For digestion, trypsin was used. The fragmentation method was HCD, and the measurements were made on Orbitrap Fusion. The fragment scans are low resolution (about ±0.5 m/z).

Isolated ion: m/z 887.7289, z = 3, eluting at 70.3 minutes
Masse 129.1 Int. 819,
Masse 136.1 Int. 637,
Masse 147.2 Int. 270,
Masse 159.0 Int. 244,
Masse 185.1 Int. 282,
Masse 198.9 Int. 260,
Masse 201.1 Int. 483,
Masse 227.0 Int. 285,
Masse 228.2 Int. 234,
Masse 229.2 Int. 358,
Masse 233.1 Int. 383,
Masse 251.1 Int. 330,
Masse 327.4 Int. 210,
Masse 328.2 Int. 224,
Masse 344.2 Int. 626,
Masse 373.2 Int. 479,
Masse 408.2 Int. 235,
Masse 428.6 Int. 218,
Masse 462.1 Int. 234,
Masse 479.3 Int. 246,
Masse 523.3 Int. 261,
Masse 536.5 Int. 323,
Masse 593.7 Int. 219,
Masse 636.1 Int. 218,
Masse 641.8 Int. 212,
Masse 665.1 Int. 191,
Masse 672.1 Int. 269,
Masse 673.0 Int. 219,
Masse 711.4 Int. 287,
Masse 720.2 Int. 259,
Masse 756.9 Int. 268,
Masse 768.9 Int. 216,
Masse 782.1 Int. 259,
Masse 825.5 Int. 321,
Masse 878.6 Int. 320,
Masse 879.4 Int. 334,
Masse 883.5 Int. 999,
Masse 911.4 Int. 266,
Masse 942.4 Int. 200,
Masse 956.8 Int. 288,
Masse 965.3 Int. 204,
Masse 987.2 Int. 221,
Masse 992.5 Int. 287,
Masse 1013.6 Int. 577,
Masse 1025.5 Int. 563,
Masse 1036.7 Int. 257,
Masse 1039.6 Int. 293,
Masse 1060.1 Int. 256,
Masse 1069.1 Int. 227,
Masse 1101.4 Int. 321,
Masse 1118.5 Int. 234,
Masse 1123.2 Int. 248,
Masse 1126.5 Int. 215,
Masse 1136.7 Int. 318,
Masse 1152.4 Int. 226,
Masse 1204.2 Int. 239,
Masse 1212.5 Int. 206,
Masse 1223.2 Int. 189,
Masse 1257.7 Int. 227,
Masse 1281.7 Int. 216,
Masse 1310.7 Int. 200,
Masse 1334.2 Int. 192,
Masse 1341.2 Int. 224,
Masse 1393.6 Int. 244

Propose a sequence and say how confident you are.
VEDYEPYPDDGMGFGDYPKLPEK
Assignment confidence: confident

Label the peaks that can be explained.
147.2 y1, 373.2 y3, 720.2 y13^2+, 883.5 y16^2+, 965.3 y17^2+, 1013.6 y18^2+, 1281.7 y22^2+, 229.2 b2, 344.2 b3, 129.1 y1-18, 1069.1 y19-18^2+, 1393.6 b12-18, 201.1 a2, 479.3 a4, 136.1 Imm-Y

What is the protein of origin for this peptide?
NADH dehydrogenase [ubiquinone] 1 beta subcomplex subunit 8, mitochondrial (ndufb8.L, A0A1L8FJY0), residues 71 to 93; number of other genes with the same peptide: 3.

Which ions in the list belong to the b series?
b2 and b3.

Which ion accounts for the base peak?
Ion y16^2+ is the peak at m/z 883.5: the last 16 residues (PDDGMGFGDYPKLPEK), charge 2+.